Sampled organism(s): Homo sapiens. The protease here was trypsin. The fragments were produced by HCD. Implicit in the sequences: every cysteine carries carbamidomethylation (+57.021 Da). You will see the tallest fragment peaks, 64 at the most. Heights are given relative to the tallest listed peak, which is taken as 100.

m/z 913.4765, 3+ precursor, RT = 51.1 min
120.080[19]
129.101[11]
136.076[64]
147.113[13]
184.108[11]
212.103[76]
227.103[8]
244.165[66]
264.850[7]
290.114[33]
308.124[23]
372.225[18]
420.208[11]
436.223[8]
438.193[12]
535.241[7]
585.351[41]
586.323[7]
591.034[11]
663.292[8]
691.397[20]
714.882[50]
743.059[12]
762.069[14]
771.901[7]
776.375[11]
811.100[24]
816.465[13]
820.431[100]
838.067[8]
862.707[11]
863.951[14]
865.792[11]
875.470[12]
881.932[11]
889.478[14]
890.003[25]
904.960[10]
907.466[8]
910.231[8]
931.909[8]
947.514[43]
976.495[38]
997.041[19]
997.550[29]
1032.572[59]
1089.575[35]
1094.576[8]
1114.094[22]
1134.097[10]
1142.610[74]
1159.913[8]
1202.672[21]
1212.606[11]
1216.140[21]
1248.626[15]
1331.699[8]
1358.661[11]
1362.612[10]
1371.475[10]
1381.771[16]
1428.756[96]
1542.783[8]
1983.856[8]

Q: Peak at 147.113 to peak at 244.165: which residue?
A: The spacing comes out at 97.052. That corresponds to proline (P), residue mass 97.053.

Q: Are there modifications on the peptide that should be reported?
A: None to report.

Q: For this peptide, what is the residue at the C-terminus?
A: K, lysine.

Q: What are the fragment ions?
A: 147.113 is y1 +K; 244.165 is y2 +P; 372.225 is y4 +GA; 585.351 is y12++; 1381.771 is y14 +PD; 691.397 is y14++; 816.465 is y16++ +HI; 890.003 is y17++ +F; 947.514 is y18++ +D; 997.041 is y19++ +V; 1032.572 is y20++ +A; 1114.094 is y21++ +Y; 1142.610 is y22++ +G; 1216.140 is y23++ +F; 811.100 is y23+++; 308.124 is b3 +GSY; 1212.606 is b23++; 129.101 is y1-H2O; 1134.097 is y22-NH3++; 290.114 is b3-H2O; 907.466 is parent-H2O+++; 120.080 is immonium F; 136.076 is immonium Y; 997.550 is y19++ 13C

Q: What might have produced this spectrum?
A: GSYFGYAVDFHIPDARTASVLVGAPK
Certainty: probable
Runners-up: none close